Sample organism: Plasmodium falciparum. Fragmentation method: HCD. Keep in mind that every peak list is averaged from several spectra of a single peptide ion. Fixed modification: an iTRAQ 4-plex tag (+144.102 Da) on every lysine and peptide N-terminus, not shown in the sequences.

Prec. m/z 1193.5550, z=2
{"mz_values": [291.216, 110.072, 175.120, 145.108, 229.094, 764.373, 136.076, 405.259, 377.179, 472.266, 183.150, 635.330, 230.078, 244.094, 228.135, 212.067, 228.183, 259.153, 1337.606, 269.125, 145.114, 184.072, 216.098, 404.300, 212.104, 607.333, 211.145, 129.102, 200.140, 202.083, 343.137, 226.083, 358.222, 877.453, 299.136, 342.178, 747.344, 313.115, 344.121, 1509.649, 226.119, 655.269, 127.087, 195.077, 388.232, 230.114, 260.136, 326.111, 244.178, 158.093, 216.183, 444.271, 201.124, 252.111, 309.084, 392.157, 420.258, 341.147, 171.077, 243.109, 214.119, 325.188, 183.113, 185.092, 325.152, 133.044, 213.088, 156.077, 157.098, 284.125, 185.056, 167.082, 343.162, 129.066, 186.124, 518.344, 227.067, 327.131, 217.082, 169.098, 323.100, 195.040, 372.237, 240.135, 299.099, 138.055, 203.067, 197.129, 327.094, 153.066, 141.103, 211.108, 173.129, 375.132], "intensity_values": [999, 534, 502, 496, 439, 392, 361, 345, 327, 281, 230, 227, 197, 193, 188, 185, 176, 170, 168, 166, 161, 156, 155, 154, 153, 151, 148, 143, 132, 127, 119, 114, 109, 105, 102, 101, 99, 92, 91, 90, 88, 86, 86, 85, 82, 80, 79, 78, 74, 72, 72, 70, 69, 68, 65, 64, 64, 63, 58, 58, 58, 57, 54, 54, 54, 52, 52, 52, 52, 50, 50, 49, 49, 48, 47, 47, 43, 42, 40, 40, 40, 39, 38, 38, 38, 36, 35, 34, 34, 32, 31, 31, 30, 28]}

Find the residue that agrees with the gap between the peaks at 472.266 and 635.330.
The residue mass of tyrosine (Y) is 163.063, which matches the gap of 163.064.

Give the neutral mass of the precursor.
Result 2385.095 Da; calc: (m/z − 1.00728) × 2.

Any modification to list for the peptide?
None.

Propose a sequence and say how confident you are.
VNNYEIGDGAINNNVYDSDR
ID confidence: 99%

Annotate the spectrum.
- y1, 175.120
- y3, 377.179
- y5, 655.269
- y12, 1337.606
- y14, 1509.649
- b1, 244.178
- b2, 358.222
- b3, 472.266
- b4, 635.330
- b5, 764.373
- b6, 877.453
- y1-NH3, 158.093
- b5-NH3, 747.344
- a1, 216.183
- a3, 444.271
- a4, 607.333
- internal GDG, 230.078
- internal DGA, 244.094
- internal INN, 342.178
- internal NNN, 343.137
- internal IGDG, 343.162
- internal NNY, 392.157
- immonium Y, 136.076
- cleaved tag, 145.108

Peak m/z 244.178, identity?
m/z 244.178, ion b1, the first residue (V), charge 1+.

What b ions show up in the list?
b1, b2, b3, b4, b5 and b6.

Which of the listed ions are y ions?
y1, y3, y5, y12 and y14.